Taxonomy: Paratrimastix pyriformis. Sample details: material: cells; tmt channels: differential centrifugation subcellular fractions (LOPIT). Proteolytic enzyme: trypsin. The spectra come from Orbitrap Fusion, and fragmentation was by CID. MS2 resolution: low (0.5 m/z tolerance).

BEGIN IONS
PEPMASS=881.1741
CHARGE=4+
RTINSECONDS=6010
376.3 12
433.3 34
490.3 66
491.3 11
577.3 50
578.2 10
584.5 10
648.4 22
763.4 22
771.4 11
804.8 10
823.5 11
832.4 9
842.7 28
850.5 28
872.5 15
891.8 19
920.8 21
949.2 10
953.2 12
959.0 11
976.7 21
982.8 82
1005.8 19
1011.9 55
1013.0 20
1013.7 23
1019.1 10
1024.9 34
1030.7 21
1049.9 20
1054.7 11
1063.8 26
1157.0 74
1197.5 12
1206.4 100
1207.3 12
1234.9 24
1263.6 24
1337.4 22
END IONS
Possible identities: {"[TMT6plex]-IPGDDVETEAPHYNEQTGEVGGFSDASGGK[TMT6plex]": 0.90}
PTMs: a TMT 6/10/11-plex tag on the N-terminus and a TMT 6/10/11-plex tag on K30 | Chemical formula: C145[13C]8H231N37[15N]2O56 | Calculated monoisotopic mass: 3520.6636 Da | Share of listed intensity explained: 51% | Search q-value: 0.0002 | Taxon: Paratrimastix pyriformis | Measured neutral mass: 3520.667 Da | Stretches of unproven order: I1-E15, Q16-T17, G18-E19, G22-F23
Peaks accounted for: 376.3 = y1, 433.3 = y2, 490.3 = y3, 577.3 = y4, 648.4 = y5, 763.4 = y6, 850.5 = y7, 949.2 = b15^2+, 1063.8 = b17^2+, 1157.0 = b19^2+, 1206.4 = b20^2+, 1234.9 = b21^2+, 832.4 = y7-H2O, 1054.7 = y9 or b17-H2O^2+, 1197.5 = b20-NH3^2+ or b20-H2O^2+, 491.3 = y3 M+1, 578.2 = y4 M+1